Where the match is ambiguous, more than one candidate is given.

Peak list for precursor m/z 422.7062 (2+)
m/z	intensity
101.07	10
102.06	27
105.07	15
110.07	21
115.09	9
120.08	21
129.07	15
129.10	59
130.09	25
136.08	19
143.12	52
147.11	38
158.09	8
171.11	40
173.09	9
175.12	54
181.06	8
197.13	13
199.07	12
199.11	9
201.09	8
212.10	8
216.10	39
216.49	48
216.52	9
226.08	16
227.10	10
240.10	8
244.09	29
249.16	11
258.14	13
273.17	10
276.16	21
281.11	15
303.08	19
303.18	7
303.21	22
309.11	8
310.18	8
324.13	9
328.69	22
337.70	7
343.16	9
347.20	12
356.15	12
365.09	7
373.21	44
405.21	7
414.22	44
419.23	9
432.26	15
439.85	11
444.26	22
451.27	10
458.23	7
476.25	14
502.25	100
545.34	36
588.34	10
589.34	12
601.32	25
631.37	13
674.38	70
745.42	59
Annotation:
m/z 502.25: y4
m/z 129.10: y1-H2O
m/z 216.10: a2
m/z 147.11: y1
m/z 244.09: b2
m/z 102.06: imm(E)
m/z 601.32: y5
m/z 130.09: y1-NH3
m/z 276.16: y2
m/z 226.08: b2-H2O
m/z 258.14: y2-H2O
m/z 356.15: internal-PEE
m/z 343.16: b3
Rank 1: NEVPEEK (prob. 90%)
Modifications: none
Molecular formula: C35H57N9O15
Backbone bonds with an ion: 4 of 6
Source protein: Plasma membrane calcium-transporting ATPase 4 (ATP2B4, P23634)
Protein positions: 555-561
Species: Homo sapiens
Observed mass: 843.398 Da
Residues the ladder does not order: N1-E2, P4-E5

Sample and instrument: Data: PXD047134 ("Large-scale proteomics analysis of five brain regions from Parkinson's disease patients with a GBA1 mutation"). The material is from Homo sapiens. Sample details: material: brain tissue; clinical group: idiopathic Parkinson's disease. The protease used was trypsin. Fragmentation by HCD; spectra measured on Q Exactive HF.